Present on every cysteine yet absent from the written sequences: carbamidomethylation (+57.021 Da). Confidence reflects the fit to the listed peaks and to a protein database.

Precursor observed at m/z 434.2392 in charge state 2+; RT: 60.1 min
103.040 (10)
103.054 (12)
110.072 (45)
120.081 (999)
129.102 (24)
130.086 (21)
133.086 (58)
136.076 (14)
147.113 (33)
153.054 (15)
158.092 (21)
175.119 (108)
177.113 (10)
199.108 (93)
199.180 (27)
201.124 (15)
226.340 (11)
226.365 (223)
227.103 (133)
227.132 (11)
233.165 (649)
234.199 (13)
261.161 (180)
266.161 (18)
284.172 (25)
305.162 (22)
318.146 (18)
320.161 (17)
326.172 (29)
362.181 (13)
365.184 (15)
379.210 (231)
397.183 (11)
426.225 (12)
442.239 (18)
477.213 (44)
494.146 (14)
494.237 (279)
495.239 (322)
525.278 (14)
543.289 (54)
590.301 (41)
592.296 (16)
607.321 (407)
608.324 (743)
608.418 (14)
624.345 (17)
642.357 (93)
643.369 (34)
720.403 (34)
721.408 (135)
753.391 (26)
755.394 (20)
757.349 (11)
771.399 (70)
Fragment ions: imm. F 120.081, y(1)-NH3+ 158.092, y(1)+ 175.119, a(2)+ 233.165, b(2)+ 261.161, y(2)-NH3+ 305.162, y(3)-NH3+ 362.181, y(3)+ 379.210, y(4)-NH3+ 477.213, y(4)+ 494.237, y(5)-NH3+ 590.301, y(5)+ 607.321, y(6)+ 720.403
Assignment: FLLN(+0.98)GFR
Confidence: 99%
Alternative assignments: none
Mods: deamidation on N4
Calculated monoisotopic mass: 866.4650 Da
Matched intensity: 55%
Bonds covered: 5 of 6
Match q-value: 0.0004
Protein's organism: Homo sapiens
Measured neutral mass: 866.464 Da

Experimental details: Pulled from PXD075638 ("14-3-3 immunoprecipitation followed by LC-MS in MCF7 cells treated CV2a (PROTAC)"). Source species: Homo sapiens. Experimental condition: strain: MCF7; material: cells; extract: pan-14-3-3 immunoprecipitation. Proteins were digested with trypsin. Acquisition: HCD on Orbitrap Exploris 480.